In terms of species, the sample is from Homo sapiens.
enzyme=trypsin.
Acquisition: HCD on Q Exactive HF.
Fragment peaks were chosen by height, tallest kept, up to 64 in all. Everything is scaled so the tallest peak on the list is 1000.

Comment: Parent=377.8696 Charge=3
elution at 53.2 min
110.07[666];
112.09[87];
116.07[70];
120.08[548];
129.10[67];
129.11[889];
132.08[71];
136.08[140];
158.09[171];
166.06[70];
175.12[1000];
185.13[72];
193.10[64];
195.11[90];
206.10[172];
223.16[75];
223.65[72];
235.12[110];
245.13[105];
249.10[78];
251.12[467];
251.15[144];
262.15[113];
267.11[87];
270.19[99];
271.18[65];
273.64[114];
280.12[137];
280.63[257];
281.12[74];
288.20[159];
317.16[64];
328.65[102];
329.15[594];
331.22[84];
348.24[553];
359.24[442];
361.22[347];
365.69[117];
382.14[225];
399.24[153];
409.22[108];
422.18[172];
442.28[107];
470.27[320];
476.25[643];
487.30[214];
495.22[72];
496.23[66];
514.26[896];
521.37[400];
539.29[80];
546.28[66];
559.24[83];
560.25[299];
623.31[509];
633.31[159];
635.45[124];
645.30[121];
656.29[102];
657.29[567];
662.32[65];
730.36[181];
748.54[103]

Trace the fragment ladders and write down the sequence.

The precursor's neutral mass is 1130.587 Da, given m/z 377.8696 and charge 3+.

y series, C-terminal end first, starting from the mass of water plus a proton (19.018):
y1 175.12: +156.10 = R
y2 288.20: +113.08 = L/I
y3 359.24: +71.04 = A
y4 487.30: +128.06 = Q
Gap between the last y ion and the whole peptide (MH+): 644.29 = an open gap

The b ladder begins at 1.007 (a proton) and is read from the N-terminus:
b2 270.19: +269.18 = perhaps L/I + R (order unknown)
b3 399.24: +129.05 = E
b4 514.26: +115.02 = D
b5 645.30: +131.04 = M

So far the sequence reads [269.18 Da]EDMQALR, with masses in place of the unread parts. L stands for leucine or isoleucine, which have the same mass.

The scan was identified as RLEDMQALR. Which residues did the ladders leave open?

RL accounts for the 269.18 gap (calc. 269.185).
The peptide's calculated mass is 1130.587 Da.

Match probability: 99%
Annotated peaks: Imm-R-NH3 = 112.09 | y(1)-NH3+ = 158.09 | y(1)+ = 175.12 | y(6)+++ = 245.13 | b(2)+ = 270.19 | y(2)-NH3+ = 271.18 | y(2)+ = 288.20 | y(3)+ = 359.24 | b(3)+ = 399.24 | y(4)-NH3+ = 470.27 | y(4)+ = 487.30 | b(4)+ = 514.26 | b(5)+ = 645.30